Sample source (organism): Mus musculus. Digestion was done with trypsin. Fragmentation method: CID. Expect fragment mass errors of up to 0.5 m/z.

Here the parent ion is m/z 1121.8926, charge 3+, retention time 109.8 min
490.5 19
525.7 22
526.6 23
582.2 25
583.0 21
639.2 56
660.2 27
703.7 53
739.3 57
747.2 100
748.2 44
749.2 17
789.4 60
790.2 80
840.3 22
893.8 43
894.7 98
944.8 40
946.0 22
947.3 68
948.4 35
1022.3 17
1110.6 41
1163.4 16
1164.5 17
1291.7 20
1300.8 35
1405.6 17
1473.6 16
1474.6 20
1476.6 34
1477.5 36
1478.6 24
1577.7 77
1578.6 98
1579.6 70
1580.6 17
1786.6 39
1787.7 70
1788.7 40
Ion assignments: b8²⁺ at 525.7, b9²⁺ at 582.2, y6 at 660.2, y7 at 747.2, y7 13C at 748.2, y17²⁺ at 893.8, y18²⁺ at 944.8, y9 at 947.3, y9 13C at 948.4, a8 at 1022.3, b9 at 1163.4, b11 at 1405.6, y14 at 1473.6, b12 at 1476.6, b12 13C at 1477.5, b13 at 1577.7, y17 at 1786.6
What it could be:
- [+229.1629]-MGMEAVMALLEATPDTPAC[+57.0215]VVSLSGNQSVR 90%
PTMs: a TMT 6/10/11-plex tag on the N-terminus and carbamidomethylation on C19
Theoretical neutral mass: 3362.6545 Da
Bond coverage: 9 of 29
Protein: ATP-dependent 6-phosphofructokinase, liver type (Pfkl, P12382)
Location: 316-345
Measured neutral mass: 3362.656 Da